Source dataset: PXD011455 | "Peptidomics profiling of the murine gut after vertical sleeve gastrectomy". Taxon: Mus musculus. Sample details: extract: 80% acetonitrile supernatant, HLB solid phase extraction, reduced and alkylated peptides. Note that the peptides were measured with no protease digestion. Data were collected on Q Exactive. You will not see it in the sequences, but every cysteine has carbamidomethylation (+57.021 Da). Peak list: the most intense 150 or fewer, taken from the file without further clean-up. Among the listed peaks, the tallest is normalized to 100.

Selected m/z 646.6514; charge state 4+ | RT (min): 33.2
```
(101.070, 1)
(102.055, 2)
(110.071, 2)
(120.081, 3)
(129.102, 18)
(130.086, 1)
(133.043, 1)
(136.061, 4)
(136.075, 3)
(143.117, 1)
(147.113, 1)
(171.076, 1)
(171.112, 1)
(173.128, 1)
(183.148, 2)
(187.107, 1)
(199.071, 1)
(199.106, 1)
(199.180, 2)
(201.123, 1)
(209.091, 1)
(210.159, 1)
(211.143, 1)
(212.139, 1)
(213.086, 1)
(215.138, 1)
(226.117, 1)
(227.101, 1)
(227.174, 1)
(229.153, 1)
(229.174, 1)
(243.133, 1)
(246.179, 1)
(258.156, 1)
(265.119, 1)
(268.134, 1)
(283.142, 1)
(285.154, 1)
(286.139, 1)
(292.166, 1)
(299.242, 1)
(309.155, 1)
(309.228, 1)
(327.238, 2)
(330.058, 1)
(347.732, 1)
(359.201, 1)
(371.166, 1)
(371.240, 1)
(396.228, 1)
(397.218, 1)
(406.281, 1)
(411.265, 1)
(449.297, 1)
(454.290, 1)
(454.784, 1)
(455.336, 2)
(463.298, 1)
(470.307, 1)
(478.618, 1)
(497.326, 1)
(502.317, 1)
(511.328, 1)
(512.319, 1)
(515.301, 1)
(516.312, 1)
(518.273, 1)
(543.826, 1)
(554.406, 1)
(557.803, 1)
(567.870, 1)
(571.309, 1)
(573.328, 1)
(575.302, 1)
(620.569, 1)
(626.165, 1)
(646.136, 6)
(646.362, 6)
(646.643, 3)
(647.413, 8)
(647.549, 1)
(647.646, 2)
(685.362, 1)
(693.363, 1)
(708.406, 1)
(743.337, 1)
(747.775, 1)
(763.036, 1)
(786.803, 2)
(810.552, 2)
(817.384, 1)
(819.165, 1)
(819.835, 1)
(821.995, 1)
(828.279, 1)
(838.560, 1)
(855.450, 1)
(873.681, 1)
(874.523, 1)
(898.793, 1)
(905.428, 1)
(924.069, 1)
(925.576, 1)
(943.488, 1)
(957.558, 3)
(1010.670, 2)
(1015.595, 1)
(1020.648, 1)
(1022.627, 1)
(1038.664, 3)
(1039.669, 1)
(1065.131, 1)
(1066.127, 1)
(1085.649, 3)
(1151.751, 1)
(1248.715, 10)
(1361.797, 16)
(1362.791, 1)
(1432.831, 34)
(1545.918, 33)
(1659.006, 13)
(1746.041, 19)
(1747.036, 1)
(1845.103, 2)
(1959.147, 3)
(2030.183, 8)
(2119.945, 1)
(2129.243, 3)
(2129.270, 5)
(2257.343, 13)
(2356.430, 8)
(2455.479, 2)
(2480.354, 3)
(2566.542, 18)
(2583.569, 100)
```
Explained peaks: 359.201 y3, 515.301 y4, 258.156 y4++, 957.558 y8, 1085.649 y9, 1248.715 y10, 1361.797 y11, 1432.831 y12, 1545.918 y13, 1659.006 y14, 1746.041 y15, 1845.103 y16, 1959.147 y17, 2030.183 y18, 1015.595 y18++, 2129.243 y19, 1065.131 y19++, 2257.343 y20, 2356.430 y21, 2455.479 y22, 819.165 y22+++, 327.238 b3, 455.336 b4, 554.406 b5, 925.576 b9, 463.298 b9++, 1038.664 b10, 1151.751 b11, 708.406 y12-NH3++, 210.159 b2-H2O, 211.143 b2-NH3, 309.228 b3-H2O, 411.265 b8-NH3++, 454.290 b9-H2O++, 454.784 b9-NH3++, 1020.648 b10-H2O, 511.328 b10-NH3++, 567.870 b11-NH3++, 299.242 a3, 1010.670 a10, 2583.569 parent, 143.117 int(VA-CO), 171.112 int(VA), 173.128 int(SL-CO), 187.107 int(VS), 199.180 int(LL-CO), 201.123 int(SL), 227.174 int(LL), 285.154 int(VAN), 292.166 int(YK), 102.055 imm(E), 136.075 imm(Y), 1039.669 b10 iso1, 1362.791 y11 iso1, 1747.036 y15 iso1
Sequence: KVVKVANVSLLALYKGKKERPRS - 0.99
Mods: none
Chemical formula: C117H207N35O30
Backbone bonds with an ion: 17 of 22
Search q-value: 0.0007
From protein: Small ribosomal subunit protein uS12 (Rps23, P62267)
Observed mass: 2582.576 Da
Order not shown by the fragments: G16-E19, P21-S23